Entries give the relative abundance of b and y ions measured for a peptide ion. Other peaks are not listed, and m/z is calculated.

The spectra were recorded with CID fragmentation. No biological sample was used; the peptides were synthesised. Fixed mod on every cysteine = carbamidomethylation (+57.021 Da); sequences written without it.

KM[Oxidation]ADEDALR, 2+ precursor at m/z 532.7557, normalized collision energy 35
175.119, 10% (y1)
276.138, 5% (b2)
359.240, 75% (y3)
462.202, 20% (b4)
468.708, 25% (y8(2+))
474.267, 20% (y4)
603.310, 50% (y5)
706.271, 40% (b6)
718.337, 20% (y6)
789.374, 80% (y7)
890.392, 10% (b8)
936.409, 100% (y8)

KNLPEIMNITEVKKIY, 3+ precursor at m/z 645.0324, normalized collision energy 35
182.081, 2% (y1)
212.134, 1% (y3(2+))
227.145, 3% (b4(2+))
243.145, 2% (b2)
276.181, 1% (y4(2+))
291.666, 1% (b5(2+))
295.165, 8% (y2)
325.715, 5% (y5(2+))
348.208, 1% (b6(2+))
356.229, 8% (b3)
390.237, 2% (y6(2+))
413.728, 2% (b7(2+))
423.260, 10% (y3)
440.761, 12% (y7(2+))
453.282, 5% (b4)
470.750, 6% (b8(2+))
497.303, 15% (y8(2+))
527.292, 10% (b9(2+))
551.355, 13% (y4)
554.324, 94% (y9(2+))
577.816, 12% (b10(2+))
582.325, 8% (b5)
619.844, 16% (y10(2+))
650.424, 5% (y5)
676.386, 6% (y11(2+))
695.409, 13% (b6)
740.908, 3% (y12(2+))
755.919, 9% (b13(2+))
779.466, 15% (y6)
789.434, 100% (y13(2+))
819.966, 18% (b14(2+))
826.449, 12% (b7)
845.976, 23% (y14(2+))
876.508, 80% (b15(2+))
880.514, 19% (y7)
902.997, 97% (y15(2+))
940.492, 14% (b8)
993.598, 7% (y8)
1053.576, 7% (b9)
1107.641, 18% (y9)
1238.681, 2% (y10)
1283.666, 2% (b11)
1382.735, 2% (b12)

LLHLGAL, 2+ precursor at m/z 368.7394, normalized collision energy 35
132.102, 30% (y1)
203.139, 8% (y2)
227.175, 4% (b2)
255.655, 1% (y5(2+))
260.160, 3% (y3)
303.192, 8% (b6(2+))
312.197, 2% (y6(2+))
364.234, 5% (b3)
477.318, 9% (b4)
510.303, 15% (y5)
534.340, 10% (b5)
605.377, 100% (b6)
623.388, 12% (y6)

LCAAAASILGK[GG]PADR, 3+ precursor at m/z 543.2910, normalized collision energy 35
175.119, 3% (y1)
229.622, 2% (y4(2+))
274.122, 26% (b2)
290.146, 1% (y2)
345.159, 8% (b3)
350.690, 5% (y5(2+))
361.183, 2% (y3)
379.201, 21% (y6(2+))
416.196, 4% (b4)
458.236, 78% (y4)
487.233, 5% (b5)
492.285, 4% (y8(2+))
535.801, 4% (y9(2+))
558.270, 4% (b6)
571.320, 9% (y10(2+))
585.819, 4% (b11(2+))
606.838, 12% (y11(2+))
634.345, 1% (b12(2+))
642.357, 27% (y12(2+))
645.302, 8% (b7)
677.875, 100% (y13(2+))
700.374, 13% (y5)
727.377, 4% (b14(2+))
757.395, 79% (y6)
758.387, 58% (b8)
870.479, 18% (y7)
871.471, 9% (b9)
983.563, 1% (y8)
1070.595, 1% (y9)

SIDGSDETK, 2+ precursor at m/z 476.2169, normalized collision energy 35
201.123, 20% (b2)
248.160, 1% (y2)
316.150, 5% (b3)
376.159, 4% (y7(2+))
432.701, 2% (y8(2+))
492.230, 2% (y4)
579.262, 2% (y5)
636.284, 10% (y6)
751.310, 100% (y7)
805.321, 1% (b8)

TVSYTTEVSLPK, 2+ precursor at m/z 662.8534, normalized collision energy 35
201.123, 9% (b2)
244.166, 14% (y2)
288.155, 5% (b3)
357.250, 15% (y3)
444.282, 13% (y4)
451.219, 2% (b4)
543.350, 7% (y5)
552.266, 4% (b5)
562.795, 10% (y10(2+))
672.393, 7% (y6)
773.440, 16% (y7)
782.357, 3% (b7)
874.488, 23% (y8)
881.425, 5% (b8)
968.457, 10% (b9)
1037.551, 14% (y9)
1081.541, 10% (b10)
1124.583, 100% (y10)
1178.594, 2% (b11)

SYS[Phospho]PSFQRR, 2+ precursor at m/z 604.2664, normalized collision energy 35
251.103, 1% (b2)
347.193, 2% (y5(2+))
395.720, 100% (y6(2+))
418.101, 1% (b3)
459.279, 3% (y3)
479.219, 13% (y7(2+))
517.211, 2% (b8(2+))
790.432, 3% (y6)
1033.414, 1% (b8)

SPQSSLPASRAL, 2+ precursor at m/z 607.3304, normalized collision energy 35
307.685, 2% (y6(2+))
313.151, 5% (b3)
359.240, 3% (y3)
400.183, 7% (b4)
446.272, 5% (y4)
451.259, 3% (y9(2+))
487.215, 5% (b5)
506.265, 25% (b10(2+))
515.288, 6% (y10(2+))
517.309, 3% (y5)
541.783, 33% (b11(2+))
563.814, 19% (y11(2+))
600.299, 9% (b6)
614.362, 100% (y6)
727.446, 19% (y7)
768.389, 2% (b8)
814.478, 14% (y8)
855.421, 1% (b9)
901.510, 17% (y9)
1011.522, 2% (b10)
1029.569, 4% (y10)